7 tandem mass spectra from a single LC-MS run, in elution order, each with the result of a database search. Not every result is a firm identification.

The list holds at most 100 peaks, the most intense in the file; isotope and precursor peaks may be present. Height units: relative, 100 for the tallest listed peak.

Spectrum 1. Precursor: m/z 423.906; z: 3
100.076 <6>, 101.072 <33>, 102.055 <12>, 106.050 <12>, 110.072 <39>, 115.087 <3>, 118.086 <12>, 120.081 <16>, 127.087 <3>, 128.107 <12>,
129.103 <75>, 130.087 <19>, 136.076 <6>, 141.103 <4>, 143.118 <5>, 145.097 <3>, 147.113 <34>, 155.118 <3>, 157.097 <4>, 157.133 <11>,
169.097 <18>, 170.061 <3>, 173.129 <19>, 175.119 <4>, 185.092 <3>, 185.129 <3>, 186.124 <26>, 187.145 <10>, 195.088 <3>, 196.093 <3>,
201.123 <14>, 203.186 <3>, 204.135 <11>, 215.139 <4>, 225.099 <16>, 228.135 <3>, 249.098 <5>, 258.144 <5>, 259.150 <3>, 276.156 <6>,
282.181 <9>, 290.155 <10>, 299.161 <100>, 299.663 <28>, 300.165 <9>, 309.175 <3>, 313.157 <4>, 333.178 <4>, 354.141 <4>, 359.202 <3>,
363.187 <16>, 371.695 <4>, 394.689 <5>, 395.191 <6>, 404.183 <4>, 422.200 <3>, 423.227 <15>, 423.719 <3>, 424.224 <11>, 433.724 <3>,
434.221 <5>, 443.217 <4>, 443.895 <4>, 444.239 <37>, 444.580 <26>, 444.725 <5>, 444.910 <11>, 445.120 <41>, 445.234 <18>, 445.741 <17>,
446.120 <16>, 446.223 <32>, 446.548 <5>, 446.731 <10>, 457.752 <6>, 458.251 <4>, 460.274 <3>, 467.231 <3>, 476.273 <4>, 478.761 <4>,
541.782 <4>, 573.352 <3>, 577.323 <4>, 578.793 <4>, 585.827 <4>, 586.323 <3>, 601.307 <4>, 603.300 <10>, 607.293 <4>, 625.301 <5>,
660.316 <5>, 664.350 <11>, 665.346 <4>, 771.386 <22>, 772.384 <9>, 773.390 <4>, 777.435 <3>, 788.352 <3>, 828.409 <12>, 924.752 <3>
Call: VTIKPAPE[+57.0215]TEK
Certainty: very low
Other candidates: VTIK[+57.0215]PAPETEK, very low; VTIKPAPETE[+57.0215]K, very low
Localization is not certain.
Annotated peaks (top candidate):
| m/z | ion |
|---|---|
| 147.113 | y1 |
| 276.156 | y2 |
| 660.316 | y5 |
| 828.409 | y7 |
| 478.761 | y8^2 |
| 585.827 | y10^2 |
| 201.123 | b2 |
| 129.103 | y1-H2O |
| 130.087 | y1-NH3 |
| 258.144 | y2-H2O |
| 173.129 | a2 |
| 102.055 | imm E |
| 586.323 | y10^2 iso1 |

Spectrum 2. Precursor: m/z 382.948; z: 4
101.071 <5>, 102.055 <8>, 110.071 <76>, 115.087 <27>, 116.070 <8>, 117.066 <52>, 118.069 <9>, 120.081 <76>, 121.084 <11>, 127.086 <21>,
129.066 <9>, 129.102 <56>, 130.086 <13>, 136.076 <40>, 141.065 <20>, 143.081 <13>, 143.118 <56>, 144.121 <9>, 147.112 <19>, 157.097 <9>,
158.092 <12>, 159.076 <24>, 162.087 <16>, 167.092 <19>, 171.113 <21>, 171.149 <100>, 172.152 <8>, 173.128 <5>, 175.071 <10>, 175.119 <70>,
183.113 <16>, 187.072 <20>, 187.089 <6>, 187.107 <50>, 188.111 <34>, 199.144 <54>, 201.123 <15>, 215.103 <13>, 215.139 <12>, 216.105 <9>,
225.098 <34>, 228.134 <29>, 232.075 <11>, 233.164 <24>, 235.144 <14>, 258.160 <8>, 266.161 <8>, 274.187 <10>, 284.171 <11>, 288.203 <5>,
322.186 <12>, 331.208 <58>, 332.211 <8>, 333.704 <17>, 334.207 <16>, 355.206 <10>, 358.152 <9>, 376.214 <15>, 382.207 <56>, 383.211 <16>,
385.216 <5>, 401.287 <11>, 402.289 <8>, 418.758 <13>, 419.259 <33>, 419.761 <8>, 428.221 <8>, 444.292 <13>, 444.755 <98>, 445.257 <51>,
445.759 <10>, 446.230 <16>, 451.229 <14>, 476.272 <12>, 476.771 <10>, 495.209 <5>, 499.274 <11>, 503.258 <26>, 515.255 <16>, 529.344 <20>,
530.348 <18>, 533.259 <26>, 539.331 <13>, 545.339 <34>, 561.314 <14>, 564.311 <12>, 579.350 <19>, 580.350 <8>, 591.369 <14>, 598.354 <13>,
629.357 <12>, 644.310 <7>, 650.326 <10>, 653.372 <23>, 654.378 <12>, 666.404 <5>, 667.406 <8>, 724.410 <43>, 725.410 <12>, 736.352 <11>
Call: [+57.0215]-AAVYHHFISDGVR
Certainty: very low
Other candidates: AAVYH[+57.0215]HFISDGVR, very low; AAVYHH[+57.0215]FISDGVR, very low
Localization is not certain.
Annotated peaks (top candidate):
| m/z | ion |
|---|---|
| 175.119 | y1 |
| 274.187 | y2 |
| 331.208 | y3 |
| 446.230 | y4 |
| 129.066 | b1 |
| 736.352 | b6 |
| 158.092 | y1-NH3 |
| 428.221 | y4-H2O |
| 515.255 | y5-H2O |
| 101.071 | a1 |
| 110.071 | imm H |
| 120.081 | imm F |
| 136.076 | imm Y |
| 121.084 | imm F iso1 |
| 332.211 | y3 iso1 |

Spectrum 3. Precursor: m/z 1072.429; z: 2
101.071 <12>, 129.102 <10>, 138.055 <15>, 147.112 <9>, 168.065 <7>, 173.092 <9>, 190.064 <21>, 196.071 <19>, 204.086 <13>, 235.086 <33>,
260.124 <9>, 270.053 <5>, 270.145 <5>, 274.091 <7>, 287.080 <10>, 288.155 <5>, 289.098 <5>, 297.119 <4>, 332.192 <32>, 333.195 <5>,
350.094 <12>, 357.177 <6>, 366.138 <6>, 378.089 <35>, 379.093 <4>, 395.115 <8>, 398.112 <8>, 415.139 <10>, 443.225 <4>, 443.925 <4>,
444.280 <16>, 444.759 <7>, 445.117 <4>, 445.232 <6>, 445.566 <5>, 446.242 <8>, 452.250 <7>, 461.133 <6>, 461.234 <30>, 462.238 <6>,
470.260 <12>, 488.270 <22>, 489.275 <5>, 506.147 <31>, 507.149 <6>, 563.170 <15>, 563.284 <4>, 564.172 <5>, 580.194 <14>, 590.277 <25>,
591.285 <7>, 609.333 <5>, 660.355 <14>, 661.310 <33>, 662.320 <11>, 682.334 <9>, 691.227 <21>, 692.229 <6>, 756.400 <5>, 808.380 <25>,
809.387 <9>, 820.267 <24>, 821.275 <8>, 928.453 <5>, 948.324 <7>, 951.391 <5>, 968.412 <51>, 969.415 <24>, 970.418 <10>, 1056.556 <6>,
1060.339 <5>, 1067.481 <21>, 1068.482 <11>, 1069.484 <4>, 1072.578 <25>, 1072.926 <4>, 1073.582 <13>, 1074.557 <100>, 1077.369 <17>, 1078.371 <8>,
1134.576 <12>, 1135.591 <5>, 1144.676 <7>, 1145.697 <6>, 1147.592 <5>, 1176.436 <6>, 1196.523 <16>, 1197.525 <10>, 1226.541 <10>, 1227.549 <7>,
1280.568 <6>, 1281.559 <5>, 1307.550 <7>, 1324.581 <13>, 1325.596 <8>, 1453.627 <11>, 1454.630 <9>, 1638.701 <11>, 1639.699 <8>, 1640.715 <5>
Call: [+57.0215]-C[+57.0215]C[+57.0215]QGQEQEVC[+57.0215]FAEEGQK
Certainty: fairly high
Mods: carbamidomethylation on the N-terminus, carbamidomethylation on C1, carbamidomethylation on C2 and carbamidomethylation on C10; Monoisotopic mass: 2142.8405 Da; Protein's organism: Homo sapiens
Annotated peaks:
| m/z | ion |
|---|---|
| 147.112 | y1 |
| 332.192 | y3 |
| 461.234 | y4 |
| 590.277 | y5 |
| 661.310 | y6 |
| 808.380 | y7 |
| 968.412 | y8 |
| 1067.481 | y9 |
| 1196.523 | y10 |
| 1324.581 | y11 |
| 1453.627 | y12 |
| 1638.701 | y14 |
| 378.089 | b2 |
| 506.147 | b3 |
| 563.170 | b4 |
| 691.227 | b5 |
| 820.267 | b6 |
| 948.324 | b7 |
| 1077.369 | b8 |
| 1176.436 | b9 |
| 129.102 | y1-H2O |
| 443.225 | y4-H2O |
| 951.391 | y8-NH3 |
| 1307.550 | y11-NH3 |
| 1060.339 | b8-NH3 |
| 190.064 | a1 |
| 350.094 | a2 |
| 289.098 | internal C[+57.0215]Q |
| 357.177 | internal QEV |
| 101.071 | imm Q |
| 333.195 | y3 iso1 |
| 379.093 | b2 iso1 |
| 462.238 | y4 iso1 |
| 507.149 | b3 iso1 |
| 564.172 | b4 iso1 |
| 591.285 | y5 iso1 |
| 692.229 | b5 iso1 |
| 809.387 | y7 iso1 |
| 821.275 | b6 iso1 |
| 969.415 | y8 iso1 |
| 970.418 | y8 iso2 |
| 1068.482 | y9 iso1 |
| 1069.484 | y9 iso2 |
| 1078.371 | b8 iso1 |
| 1197.525 | y10 iso1 |
| 1454.630 | y12 iso1 |
| 1639.699 | y14 iso1 |
| 1640.715 | y14 iso2 |

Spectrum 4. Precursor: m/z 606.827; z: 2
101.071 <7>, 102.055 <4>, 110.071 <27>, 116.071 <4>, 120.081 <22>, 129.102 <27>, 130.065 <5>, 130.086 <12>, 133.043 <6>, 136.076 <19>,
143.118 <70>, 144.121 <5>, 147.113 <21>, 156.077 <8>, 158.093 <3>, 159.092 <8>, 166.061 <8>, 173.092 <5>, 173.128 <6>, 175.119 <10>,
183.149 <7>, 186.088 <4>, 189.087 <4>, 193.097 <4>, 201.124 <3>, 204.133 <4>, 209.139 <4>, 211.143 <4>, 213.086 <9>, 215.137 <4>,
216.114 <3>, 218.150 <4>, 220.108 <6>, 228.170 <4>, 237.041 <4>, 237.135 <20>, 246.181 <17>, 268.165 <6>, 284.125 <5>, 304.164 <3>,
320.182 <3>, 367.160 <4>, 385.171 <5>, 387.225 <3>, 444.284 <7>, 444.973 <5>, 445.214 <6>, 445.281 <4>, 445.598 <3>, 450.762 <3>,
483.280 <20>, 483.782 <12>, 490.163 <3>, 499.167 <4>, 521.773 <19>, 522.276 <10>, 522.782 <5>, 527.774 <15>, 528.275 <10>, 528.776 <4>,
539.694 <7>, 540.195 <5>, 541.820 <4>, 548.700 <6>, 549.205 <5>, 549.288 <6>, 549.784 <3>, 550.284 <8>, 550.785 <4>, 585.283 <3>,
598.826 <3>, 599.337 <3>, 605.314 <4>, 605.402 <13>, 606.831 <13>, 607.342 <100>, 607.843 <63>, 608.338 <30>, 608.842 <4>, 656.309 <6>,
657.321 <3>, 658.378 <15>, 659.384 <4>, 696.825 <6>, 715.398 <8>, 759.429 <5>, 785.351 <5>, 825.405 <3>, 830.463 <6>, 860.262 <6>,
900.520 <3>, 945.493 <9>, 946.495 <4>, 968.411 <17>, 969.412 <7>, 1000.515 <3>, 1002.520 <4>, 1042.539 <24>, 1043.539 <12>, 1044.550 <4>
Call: [+57.0215]-LPDATPTELAK
Certainty: low
Annotated peaks:
| m/z | ion |
|---|---|
| 147.113 | y1 |
| 218.150 | y2 |
| 658.378 | y6 |
| 759.429 | y7 |
| 830.463 | y8 |
| 945.493 | y9 |
| 1042.539 | y10 |
| 521.773 | y10^2 |
| 268.165 | b2 |
| 129.102 | y1-H2O |
| 130.086 | y1-NH3 |
| 201.124 | y2-NH3 |
| 143.118 | a1 |
| 606.831 | parent^2 |
| 284.125 | internal PDA |
| 385.171 | internal PDAT |
| 102.055 | imm E |
| 144.121 | a1 iso1 |
| 522.276 | y10^2 iso1 |
| 522.782 | y10^2 iso2 |
| 659.384 | y6 iso1 |
| 946.495 | y9 iso1 |
| 1043.539 | y10 iso1 |
| 1044.550 | y10 iso2 |

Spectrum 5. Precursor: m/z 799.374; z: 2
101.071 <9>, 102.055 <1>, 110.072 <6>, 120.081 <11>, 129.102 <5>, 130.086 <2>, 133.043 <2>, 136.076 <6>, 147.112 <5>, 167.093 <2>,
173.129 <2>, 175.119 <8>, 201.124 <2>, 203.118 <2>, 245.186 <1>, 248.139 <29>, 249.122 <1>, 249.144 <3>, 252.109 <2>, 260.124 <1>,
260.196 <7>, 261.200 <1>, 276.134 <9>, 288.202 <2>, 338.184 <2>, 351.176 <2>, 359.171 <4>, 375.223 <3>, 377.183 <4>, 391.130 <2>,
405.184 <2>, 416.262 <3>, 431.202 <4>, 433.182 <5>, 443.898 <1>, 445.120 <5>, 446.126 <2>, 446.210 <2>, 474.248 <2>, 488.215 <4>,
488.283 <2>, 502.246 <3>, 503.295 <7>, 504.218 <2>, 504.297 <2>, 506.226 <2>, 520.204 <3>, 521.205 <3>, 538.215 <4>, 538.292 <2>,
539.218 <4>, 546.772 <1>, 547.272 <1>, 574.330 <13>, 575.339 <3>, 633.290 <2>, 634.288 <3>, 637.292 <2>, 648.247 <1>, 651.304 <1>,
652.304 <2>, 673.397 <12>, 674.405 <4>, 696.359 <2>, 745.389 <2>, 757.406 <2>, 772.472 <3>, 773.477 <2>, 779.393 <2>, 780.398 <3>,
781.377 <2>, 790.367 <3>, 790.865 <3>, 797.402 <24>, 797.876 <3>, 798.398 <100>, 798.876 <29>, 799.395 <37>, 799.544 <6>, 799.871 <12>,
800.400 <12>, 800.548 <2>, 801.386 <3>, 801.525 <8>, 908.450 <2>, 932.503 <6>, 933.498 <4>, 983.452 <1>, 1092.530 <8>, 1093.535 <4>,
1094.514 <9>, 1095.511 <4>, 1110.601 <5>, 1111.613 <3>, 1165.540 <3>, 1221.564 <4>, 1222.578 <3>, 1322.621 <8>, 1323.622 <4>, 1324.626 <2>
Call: [+57.0215]-AFTEC[+57.0215]C[+57.0215]VVASQLR
Certainty: medium
Annotated peaks:
| m/z | ion |
|---|---|
| 175.119 | y1 |
| 288.202 | y2 |
| 416.262 | y3 |
| 503.295 | y4 |
| 574.330 | y5 |
| 673.397 | y6 |
| 772.472 | y7 |
| 932.503 | y8 |
| 1092.530 | y9 |
| 546.772 | y9^2 |
| 1221.564 | y10 |
| 1322.621 | y11 |
| 276.134 | b2 |
| 377.183 | b3 |
| 506.226 | b4 |
| 359.171 | b3-H2O |
| 488.215 | b4-H2O |
| 648.247 | b5-H2O |
| 101.071 | a1 |
| 248.139 | a2 |
| 790.367 | parent-H2O^2 |
| 790.865 | parent-NH3^2 |
| 249.122 | internal FT |
| 391.130 | internal TEC[+57.0215] |
| 102.055 | imm E |
| 120.081 | imm F |
| 133.043 | imm C(cam) |
| 249.144 | a2 iso1 |
| 504.297 | y4 iso1 |
| 547.272 | y9^2 iso1 |
| 674.405 | y6 iso1 |
| 773.477 | y7 iso1 |
| 933.498 | y8 iso1 |
| 1093.535 | y9 iso1 |
| 1323.622 | y11 iso1 |
| 1324.626 | y11 iso2 |

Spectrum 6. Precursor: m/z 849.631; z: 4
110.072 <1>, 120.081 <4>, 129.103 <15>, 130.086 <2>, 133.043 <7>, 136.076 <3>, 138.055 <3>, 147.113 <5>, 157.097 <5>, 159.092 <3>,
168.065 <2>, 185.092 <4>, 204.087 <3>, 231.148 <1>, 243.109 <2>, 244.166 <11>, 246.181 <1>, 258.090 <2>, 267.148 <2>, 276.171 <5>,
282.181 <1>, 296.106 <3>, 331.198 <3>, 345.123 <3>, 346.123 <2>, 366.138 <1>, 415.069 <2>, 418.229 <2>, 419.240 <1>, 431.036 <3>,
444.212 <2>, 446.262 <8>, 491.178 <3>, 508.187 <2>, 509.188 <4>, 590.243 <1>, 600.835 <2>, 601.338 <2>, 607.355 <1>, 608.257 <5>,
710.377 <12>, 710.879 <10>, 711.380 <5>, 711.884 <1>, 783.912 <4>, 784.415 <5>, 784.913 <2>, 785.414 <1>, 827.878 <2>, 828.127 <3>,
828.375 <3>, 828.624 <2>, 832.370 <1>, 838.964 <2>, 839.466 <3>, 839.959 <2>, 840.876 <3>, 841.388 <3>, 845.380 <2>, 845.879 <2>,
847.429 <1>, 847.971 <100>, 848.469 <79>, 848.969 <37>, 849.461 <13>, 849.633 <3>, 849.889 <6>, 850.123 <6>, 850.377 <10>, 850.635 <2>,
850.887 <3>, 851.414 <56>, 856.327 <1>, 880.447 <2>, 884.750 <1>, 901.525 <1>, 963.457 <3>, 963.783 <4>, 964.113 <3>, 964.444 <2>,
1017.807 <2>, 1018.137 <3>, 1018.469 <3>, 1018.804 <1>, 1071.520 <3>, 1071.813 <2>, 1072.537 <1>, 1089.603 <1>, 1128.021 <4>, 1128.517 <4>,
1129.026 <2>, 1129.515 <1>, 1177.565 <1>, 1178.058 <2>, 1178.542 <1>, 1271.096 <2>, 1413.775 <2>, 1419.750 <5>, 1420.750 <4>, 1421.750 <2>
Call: SPC[+57.0215]YGYQWVSEEHEEAHH[+57.0215]TAYLVFSPSK
Certainty: very low
Other candidates: SPC[+57.0215]YGYQWVSEEHEEAH[+57.0215]HTAYLVFSPSK, very low; SPC[+57.0215]YGYQWVSEEH[+57.0215]EEAHHTAYLVFSPSK, very low
Localization is not certain.
Annotated peaks (top candidate):
| m/z | ion |
|---|---|
| 147.113 | y1 |
| 331.198 | y3 |
| 418.229 | y4 |
| 1128.021 | y19^2 |
| 1177.565 | y20^2 |
| 963.457 | y24^3 |
| 1017.807 | y25^3 |
| 827.878 | y27^4 |
| 185.092 | b2 |
| 345.123 | b3 |
| 508.187 | b4 |
| 856.327 | b7 |
| 129.103 | y1-H2O |
| 130.086 | y1-NH3 |
| 157.097 | a2 |
| 845.380 | parent-NH3^4 |
| 849.633 | parent^4 |
| 110.072 | imm H |
| 120.081 | imm F |
| 133.043 | imm C(cam) |
| 136.076 | imm Y |
| 159.092 | imm W |
| 828.127 | y27^4 iso1 |
| 828.375 | y27^4 iso2 |
| 828.624 | y27^4 iso3 |
| 849.889 | parent^4 iso1 |
| 963.783 | y24^3 iso1 |
| 964.113 | y24^3 iso2 |
| 964.444 | y24^3 iso3 |
| 1018.137 | y25^3 iso1 |
| 1018.469 | y25^3 iso2 |
| 1018.804 | y25^3 iso3 |
| 1128.517 | y19^2 iso1 |
| 1129.026 | y19^2 iso2 |
| 1178.058 | y20^2 iso1 |

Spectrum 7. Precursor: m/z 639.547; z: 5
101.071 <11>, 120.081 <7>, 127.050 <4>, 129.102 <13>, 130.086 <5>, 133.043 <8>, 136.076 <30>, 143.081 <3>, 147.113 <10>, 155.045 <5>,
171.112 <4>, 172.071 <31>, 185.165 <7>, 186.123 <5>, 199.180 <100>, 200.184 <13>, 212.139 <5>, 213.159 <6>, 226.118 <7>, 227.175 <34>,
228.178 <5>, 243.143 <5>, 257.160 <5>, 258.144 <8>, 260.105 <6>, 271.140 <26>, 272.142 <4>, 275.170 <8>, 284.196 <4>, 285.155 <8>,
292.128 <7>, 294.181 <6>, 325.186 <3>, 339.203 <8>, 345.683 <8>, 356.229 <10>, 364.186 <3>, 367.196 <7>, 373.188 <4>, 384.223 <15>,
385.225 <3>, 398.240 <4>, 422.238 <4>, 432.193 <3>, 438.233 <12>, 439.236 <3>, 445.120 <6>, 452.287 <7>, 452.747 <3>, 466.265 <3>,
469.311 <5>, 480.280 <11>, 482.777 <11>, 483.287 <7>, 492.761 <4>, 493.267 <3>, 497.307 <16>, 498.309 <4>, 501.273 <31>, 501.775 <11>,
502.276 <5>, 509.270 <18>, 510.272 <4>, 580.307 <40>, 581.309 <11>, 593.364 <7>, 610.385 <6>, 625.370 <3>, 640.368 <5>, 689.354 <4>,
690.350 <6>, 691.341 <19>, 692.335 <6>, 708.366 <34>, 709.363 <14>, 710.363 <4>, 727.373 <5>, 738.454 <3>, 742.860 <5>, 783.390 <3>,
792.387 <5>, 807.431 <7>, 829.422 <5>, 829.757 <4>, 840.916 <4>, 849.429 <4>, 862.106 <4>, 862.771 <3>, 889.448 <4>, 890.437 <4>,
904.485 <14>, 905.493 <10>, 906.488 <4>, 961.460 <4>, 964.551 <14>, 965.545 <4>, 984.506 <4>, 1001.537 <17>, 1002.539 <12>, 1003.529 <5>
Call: LLGNVLVC[+57.0215]VLAH[+57.0215]HFGKEFTPPVQAAYQK
Certainty: very low
Other candidates: LLGNVLVC[+57.0215]VLAHH[+57.0215]FGKEFTPPVQAAYQK, very low; LLGNVLVC[+57.0215]VLAHHFGKE[+57.0215]FTPPVQAAYQK, very low
Localization is not certain.
Annotated peaks (top candidate):
| m/z | ion |
|---|---|
| 147.113 | y1 |
| 275.170 | y2 |
| 438.233 | y3 |
| 509.270 | y4 |
| 580.307 | y5 |
| 708.366 | y6 |
| 807.431 | y7 |
| 904.485 | y8 |
| 452.747 | y8^2 |
| 1001.537 | y9 |
| 501.273 | y9^2 |
| 862.106 | y22^3 |
| 227.175 | b2 |
| 284.196 | b3 |
| 398.240 | b4 |
| 497.307 | b5 |
| 610.385 | b6 |
| 129.102 | y1-H2O |
| 130.086 | y1-NH3 |
| 257.160 | y2-H2O |
| 258.144 | y2-NH3 |
| 691.341 | y6-NH3 |
| 984.506 | y9-NH3 |
| 492.761 | y9-NH3^2 |
| 480.280 | b5-NH3 |
| 593.364 | b6-NH3 |
| 199.180 | a2 |
| 469.311 | a5 |
| 143.081 | internal AA |
| 171.112 | internal LG |
| 172.071 | internal GN |
| 185.165 | internal VL-CO |
| 186.123 | internal GK |
| 213.159 | internal VL |
| 260.105 | internal VC[+57.0215] |
| 271.140 | internal GNV |
| 285.155 | internal LGN |
| 292.128 | internal YQ |
| 294.181 | internal PPV |
| 325.186 | internal PVQ |
| 373.188 | internal LVC[+57.0215] |
| 384.223 | internal LGNV |
| 422.238 | internal PPVQ |
| 101.071 | imm Q |
| 120.081 | imm F |
| 133.043 | imm C(cam) |
| 136.076 | imm Y |
| 200.184 | a2 iso1 |
| 228.178 | b2 iso1 |
| 272.142 | internal GNV iso1 |
| 385.225 | internal LGNV iso1 |
| 439.236 | y3 iso1 |
| 493.267 | y9-NH3^2 iso1 |
| 498.309 | b5 iso1 |
| 501.775 | y9^2 iso1 |
| 502.276 | y9^2 iso2 |
| 510.272 | y4 iso1 |
| 581.309 | y5 iso1 |
| 709.363 | y6 iso1 |
| 710.363 | y6 iso2 |
| 905.493 | y8 iso1 |
| 1002.539 | y9 iso1 |

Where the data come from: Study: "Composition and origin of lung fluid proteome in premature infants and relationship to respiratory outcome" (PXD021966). Sample origin: Homo sapiens. The digestion used trypsin. The peptide ions were fragmented by HCD; the mass spectrometer was Q Exactive.